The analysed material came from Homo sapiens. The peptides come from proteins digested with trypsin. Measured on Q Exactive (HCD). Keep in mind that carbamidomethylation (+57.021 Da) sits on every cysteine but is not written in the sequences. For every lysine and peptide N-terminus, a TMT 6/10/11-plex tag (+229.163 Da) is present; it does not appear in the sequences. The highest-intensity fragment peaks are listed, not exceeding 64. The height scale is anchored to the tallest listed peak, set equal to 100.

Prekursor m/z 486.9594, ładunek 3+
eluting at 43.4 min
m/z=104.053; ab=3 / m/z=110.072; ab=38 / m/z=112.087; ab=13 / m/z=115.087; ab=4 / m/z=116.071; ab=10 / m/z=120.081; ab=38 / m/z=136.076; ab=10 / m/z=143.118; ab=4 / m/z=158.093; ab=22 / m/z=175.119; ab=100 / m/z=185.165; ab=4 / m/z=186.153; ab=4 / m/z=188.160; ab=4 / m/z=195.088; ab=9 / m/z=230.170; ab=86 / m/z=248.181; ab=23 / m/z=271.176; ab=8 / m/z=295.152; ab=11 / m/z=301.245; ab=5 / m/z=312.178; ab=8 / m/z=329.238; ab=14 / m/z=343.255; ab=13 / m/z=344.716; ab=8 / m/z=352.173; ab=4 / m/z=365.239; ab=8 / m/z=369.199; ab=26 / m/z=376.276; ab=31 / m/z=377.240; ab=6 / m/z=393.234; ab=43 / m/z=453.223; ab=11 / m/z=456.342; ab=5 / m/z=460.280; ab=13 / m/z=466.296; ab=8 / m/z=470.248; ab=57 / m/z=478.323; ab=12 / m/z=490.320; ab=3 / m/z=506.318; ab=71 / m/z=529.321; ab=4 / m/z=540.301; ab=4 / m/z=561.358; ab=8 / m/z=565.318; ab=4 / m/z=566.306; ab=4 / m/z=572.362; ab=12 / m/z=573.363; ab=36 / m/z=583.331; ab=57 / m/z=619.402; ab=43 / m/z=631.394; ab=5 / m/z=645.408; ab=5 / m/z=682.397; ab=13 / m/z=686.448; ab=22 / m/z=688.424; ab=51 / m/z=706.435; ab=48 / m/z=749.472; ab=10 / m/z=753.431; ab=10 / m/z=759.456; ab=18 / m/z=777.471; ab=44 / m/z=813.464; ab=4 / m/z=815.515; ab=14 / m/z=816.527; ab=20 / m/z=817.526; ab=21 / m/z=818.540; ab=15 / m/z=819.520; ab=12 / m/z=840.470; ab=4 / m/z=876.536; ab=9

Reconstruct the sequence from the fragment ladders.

Precursor: m/z 486.9594; charge: 3+; neutral mass: 1457.856 Da.

y ladder as read from the C-terminus, with water plus a proton (19.018) as the base:
y1 175.119: +156.101 = R
y2 312.178: +137.059 = H
y3 369.199: +57.021 = G
y4 470.248: +101.049 = T
y5 583.331: +113.083 = L/I
y6 682.397: +99.066 = V
y7 753.431: +71.034 = A
y8 840.470: +87.039 = S
Going from the last y ion to the whole peptide (MH+): 618.39 = residues not identified by this step

Beginning at a proton (1.007), read the b ions from the N-terminus:
b1 393.234: +392.227 = Y with the terminal +229.16
b2 506.318: +113.084 = L/I
b3 619.402: +113.084 = L/I
b4 706.435: +87.033 = S
b5 777.471: +71.036 = A
b6 876.536: +99.065 = V

This spectrum was matched to YLLSAVLTGHR, which has a computed mass of 1457.856 Da. The steps do not tell L from I, so the letters chosen there are not shown by the ladders.

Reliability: secure
Marked peaks: 110.072 immonium H; 112.087 immonium R-NH3; 136.076 immonium Y; 158.093 y1-NH3; 175.119 y1; 195.088 internal GH; 230.170 intact tag; 295.152 y2-NH3; 312.178 y2; 352.173 y3-NH3; 365.239 a1; 369.199 y3; 393.234 b1; 453.223 y4-NH3; 470.248 y4; 478.323 a2; 506.318 b2; 565.318 y5-H2O; 566.306 y5-NH3; 583.331 y5; 619.402 b3; 682.397 y6; 688.424 b4-H2O; 706.435 b4; 749.472 a5; 753.431 y7; 759.456 b5-H2O; 777.471 b5; 840.470 y8; 876.536 b6